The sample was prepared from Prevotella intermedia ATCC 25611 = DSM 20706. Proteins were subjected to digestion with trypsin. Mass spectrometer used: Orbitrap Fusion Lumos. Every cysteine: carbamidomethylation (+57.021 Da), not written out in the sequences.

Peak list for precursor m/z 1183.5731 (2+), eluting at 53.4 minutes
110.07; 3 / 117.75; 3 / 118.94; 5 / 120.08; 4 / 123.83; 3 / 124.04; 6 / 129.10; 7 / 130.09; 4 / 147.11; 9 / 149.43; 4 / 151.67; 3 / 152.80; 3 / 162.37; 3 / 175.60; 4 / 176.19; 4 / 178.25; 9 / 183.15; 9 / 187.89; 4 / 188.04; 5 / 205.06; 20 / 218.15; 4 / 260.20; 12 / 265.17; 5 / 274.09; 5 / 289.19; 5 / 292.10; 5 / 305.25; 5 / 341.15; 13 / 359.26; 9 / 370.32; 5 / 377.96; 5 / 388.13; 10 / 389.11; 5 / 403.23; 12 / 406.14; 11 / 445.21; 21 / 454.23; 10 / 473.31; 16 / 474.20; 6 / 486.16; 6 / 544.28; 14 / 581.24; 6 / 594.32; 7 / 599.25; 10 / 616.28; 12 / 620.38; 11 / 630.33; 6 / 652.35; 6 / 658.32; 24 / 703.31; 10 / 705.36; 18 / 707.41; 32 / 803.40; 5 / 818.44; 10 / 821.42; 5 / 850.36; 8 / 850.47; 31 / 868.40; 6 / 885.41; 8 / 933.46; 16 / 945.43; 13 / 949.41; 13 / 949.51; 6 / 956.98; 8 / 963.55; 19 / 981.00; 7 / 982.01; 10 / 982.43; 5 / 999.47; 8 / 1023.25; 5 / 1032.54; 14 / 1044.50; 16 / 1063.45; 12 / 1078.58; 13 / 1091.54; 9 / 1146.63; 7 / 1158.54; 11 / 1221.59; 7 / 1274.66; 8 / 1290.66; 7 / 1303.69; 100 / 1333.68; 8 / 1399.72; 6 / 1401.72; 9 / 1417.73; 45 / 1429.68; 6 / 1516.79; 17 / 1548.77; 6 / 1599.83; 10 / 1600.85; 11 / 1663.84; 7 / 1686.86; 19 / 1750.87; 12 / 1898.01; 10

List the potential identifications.
GM[+15.9949]SNPLSM[+15.9949]LNPQDIESFNVLK
How sure: 99%

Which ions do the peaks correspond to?
y6 (707.41); PLSM[+15.9949] internal (445.21); b2 (205.06); y15-CH4SO (1686.86); y13 (1516.79); y4 (473.31); PQD internal (341.15); y15 (1750.87); b6 (616.28); y2 (260.20); y5 (620.38); b4 (406.14); y14-CH4SO iso1 (1600.85); b4-H2O (388.13); y7-H2O (818.44); b6-NH3 (599.25); b7 (703.31); y14-CH4SO (1599.83); PQDI internal (454.23); y3 (359.26); y1 (147.11); y14 (1663.84); y17²⁺ (981.00); y1-H2O (129.10); b5-NH3 (486.16); b3-H2O (274.09); b3 (292.10); b4-NH3 (389.11); y1-NH3 (130.09); immonium F (120.08)

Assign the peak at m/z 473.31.
That peak, m/z 473.31, is y4: the last 4 residues (NVLK), charge 1+.

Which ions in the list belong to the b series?
b2, b3, b4, b6 and b7.

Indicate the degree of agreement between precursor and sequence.
By calculation the m/z is 1183.5720, which means an error of +1.0 ppm.

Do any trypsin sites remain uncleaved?
No missed cleavages.